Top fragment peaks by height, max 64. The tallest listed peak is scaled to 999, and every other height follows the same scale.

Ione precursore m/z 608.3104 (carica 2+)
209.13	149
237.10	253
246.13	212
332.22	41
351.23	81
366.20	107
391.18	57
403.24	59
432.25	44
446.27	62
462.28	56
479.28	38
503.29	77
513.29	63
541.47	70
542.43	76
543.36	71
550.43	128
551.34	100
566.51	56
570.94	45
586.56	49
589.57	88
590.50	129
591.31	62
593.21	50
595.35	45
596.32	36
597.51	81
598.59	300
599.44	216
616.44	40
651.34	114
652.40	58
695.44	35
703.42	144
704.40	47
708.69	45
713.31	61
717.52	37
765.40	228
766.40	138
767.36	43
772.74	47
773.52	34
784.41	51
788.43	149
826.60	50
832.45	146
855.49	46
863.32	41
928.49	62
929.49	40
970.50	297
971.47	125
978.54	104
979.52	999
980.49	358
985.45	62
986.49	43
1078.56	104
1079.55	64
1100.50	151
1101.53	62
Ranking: {"HVFESLAAN[Deamidated]AR": 0.99}
Theoretical neutral mass: 1214.6044 Da; Precursor mass error: +1.5 ppm; Bond coverage: 9 of 10; Protein: Imidazoleglycerol-phosphate dehydratase (hisB, P9WML9); Location: 152-162; Neutral mass: 1214.606 Da
Peaks accounted for:
| m/z | ion |
|---|---|
| 209.13 | a2 |
| 237.10 | b2 |
| 246.13 | y2 |
| 366.20 | b3-18 |
| 432.25 | y4 |
| 503.29 | y5 |
| 513.29 | b4 |
| 616.44 | y6 |
| 695.44 | b6-18 |
| 703.42 | y7 |
| 704.40 | y7 isotope |
| 713.31 | b6 |
| 784.41 | b7 |
| 832.45 | y8 |
| 855.49 | b8 |
| 970.50 | b9 |
| 971.47 | b9 isotope |
| 979.52 | y9 |
| 980.49 | y9 isotope |
| 1078.56 | y10 |
| 1079.55 | y10 isotope |

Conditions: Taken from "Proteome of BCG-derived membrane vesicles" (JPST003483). Organism(s): Mycobacterium tuberculosis variant bovis BCG. Recorded for this sample: strain: BCG; material: membrane vesicles; extract: SDS-PAGE in-gel tryptic digest. The enzyme used for digestion was trypsin. The spectra were recorded on LTQ Orbitrap Velos Pro. Fragment tolerance: 0.5 m/z.